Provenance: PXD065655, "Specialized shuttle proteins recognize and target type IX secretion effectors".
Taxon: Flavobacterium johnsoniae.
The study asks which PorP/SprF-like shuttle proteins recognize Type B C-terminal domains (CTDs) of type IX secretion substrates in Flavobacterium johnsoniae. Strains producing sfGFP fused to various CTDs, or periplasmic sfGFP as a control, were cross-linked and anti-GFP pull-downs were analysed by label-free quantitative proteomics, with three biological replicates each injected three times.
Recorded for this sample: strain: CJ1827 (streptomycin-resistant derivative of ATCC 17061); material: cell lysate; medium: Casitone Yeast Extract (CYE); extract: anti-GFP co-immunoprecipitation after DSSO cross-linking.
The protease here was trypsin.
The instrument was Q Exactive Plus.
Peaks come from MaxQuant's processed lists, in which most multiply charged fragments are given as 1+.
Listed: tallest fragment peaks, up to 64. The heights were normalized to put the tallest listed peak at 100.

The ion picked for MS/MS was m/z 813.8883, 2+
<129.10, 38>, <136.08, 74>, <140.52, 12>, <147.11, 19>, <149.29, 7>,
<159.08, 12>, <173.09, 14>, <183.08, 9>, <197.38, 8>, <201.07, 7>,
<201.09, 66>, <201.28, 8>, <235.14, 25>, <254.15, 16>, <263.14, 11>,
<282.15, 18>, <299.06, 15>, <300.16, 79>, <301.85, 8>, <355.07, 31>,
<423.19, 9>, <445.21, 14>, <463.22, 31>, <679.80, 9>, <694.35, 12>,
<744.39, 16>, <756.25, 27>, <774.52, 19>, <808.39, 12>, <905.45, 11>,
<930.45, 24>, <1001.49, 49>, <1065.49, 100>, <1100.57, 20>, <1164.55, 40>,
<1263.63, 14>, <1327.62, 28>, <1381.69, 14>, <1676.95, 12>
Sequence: EAVYVAE(+57.02)NASLEM(+15.99)K
Confidence: 0.75
Labelled peaks: 129.10: y1-H2O; 136.08: Imm-Y; 147.11: y1; 159.08: internal AS; 173.09: a2; 183.08: b2-H2O; 201.09: b2; 235.14: internal VY-CO; 263.14: internal VY; 282.15: b3-H2O; 300.16: b3; 423.19: y3; 445.21: b4-H2O; 463.22: b4; 694.35: y6; 744.39: y7-CH4SO; 808.39: y7; 930.45: y8-CH4SO; 1001.49: y9-CH4SO; 1065.49: y9; 1164.55: y10; 1263.63: y11-CH4SO; 1327.62: y11